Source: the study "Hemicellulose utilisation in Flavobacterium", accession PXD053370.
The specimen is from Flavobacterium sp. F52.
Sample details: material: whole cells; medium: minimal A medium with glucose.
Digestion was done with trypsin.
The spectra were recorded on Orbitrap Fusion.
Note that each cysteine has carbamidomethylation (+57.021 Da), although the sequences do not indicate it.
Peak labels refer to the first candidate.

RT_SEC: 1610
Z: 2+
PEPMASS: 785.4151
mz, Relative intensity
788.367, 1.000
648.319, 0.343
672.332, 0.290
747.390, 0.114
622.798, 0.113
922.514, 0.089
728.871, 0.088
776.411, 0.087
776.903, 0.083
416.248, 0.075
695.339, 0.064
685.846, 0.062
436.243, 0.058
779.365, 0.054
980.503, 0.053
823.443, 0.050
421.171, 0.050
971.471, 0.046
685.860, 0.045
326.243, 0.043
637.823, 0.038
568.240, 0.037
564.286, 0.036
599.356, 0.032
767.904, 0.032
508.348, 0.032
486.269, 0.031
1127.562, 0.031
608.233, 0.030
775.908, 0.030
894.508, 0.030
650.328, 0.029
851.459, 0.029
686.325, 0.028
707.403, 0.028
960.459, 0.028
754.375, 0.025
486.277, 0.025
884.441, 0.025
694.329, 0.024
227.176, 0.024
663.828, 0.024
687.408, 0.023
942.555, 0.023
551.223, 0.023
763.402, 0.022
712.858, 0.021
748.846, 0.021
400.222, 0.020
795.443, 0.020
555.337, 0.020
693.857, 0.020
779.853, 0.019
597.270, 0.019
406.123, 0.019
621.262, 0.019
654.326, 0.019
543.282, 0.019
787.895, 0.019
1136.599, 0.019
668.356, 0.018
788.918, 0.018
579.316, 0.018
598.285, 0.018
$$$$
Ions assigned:
  436.243 y4
  648.319 y6
  747.390 y7
  884.441 y8
  971.471 y9
  622.798 y11^2
  672.332 y12^2
  728.871 y13^2
  227.176 b2
  326.243 b3
  486.277 b4
  599.356 b5
  823.443 b7
  922.514 b8
  663.828 y12-17^2
  776.411 p-18^2
  776.903 p-17^2
Ranked matches:
- ILVCISHVPDTTSK, firm
Modified residues: only the fixed ones | Elemental formula: C68H116N18O22S | Matched intensity: 39% | Bonds covered: 9 of 13 | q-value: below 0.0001 | Stretches of unproven order: P9-D10, T11-K14